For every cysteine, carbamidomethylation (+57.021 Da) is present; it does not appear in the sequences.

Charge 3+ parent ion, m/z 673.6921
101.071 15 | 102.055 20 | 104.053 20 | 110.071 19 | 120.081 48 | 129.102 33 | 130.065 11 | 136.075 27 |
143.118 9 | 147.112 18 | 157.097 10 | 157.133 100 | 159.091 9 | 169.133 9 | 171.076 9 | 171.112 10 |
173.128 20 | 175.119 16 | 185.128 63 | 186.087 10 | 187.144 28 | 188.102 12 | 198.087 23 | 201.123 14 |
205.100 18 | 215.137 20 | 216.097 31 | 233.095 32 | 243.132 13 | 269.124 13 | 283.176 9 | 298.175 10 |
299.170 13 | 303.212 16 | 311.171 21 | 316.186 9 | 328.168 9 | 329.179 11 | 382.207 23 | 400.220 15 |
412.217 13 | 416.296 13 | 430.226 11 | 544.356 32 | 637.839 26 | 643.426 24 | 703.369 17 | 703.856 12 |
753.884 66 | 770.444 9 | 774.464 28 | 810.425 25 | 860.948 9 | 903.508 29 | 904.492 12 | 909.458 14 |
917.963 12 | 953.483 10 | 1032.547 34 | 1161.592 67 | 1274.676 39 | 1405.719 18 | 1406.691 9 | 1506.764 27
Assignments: 147.11 y1+, 303.21 y2+, 416.30 y3+, 544.36 y4+, 643.43 y5+, 774.46 y6+, 903.51 y7+, 1032.55 y8+, 1161.59 y9+, 1274.68 y10+, 637.84 y10++, 1405.72 y11+, 703.37 y11++, 1506.76 y12+, 753.88 y12++, 810.43 y13++, 860.95 y14++, 917.96 y15++, 953.48 y16++, 185.13 b2+, 299.17 b3+, 400.22 b4+, 129.10 y1-H2O+, 909.46 y15-NH3++, 382.21 b4-H2O+, 157.13 a2+, 186.09 internal AN, 187.14 internal TI-CO, 188.10 internal NT-CO, 198.09 internal NT-H2O, 205.10 internal TM-CO, 215.14 internal TI, 216.10 internal NT, 233.10 internal TM, 243.13 internal IE, 298.18 internal TIT-H2O, 311.17 internal NTI-H2O, 316.19 internal TIT, 329.18 internal NTI, 430.23 internal NTIT, 101.07 immonium Q, 102.06 immonium E, 104.05 immonium M
Match: LANTITMIEEEMVQLRK
Posterior probability: 99%
Modifications: none
Chemical formula: C86H151N23O28S2
Theoretical neutral mass: 2018.0540 Da
Error: +0.2 ppm
From protein: Coiled-coil domain-containing protein 146 (CCDC146, Q8IYE0)
Position in protein: 612-628
Species: Homo sapiens

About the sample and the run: Organism: Homo sapiens. The peptides come from proteins digested with trypsin. These are HCD spectra.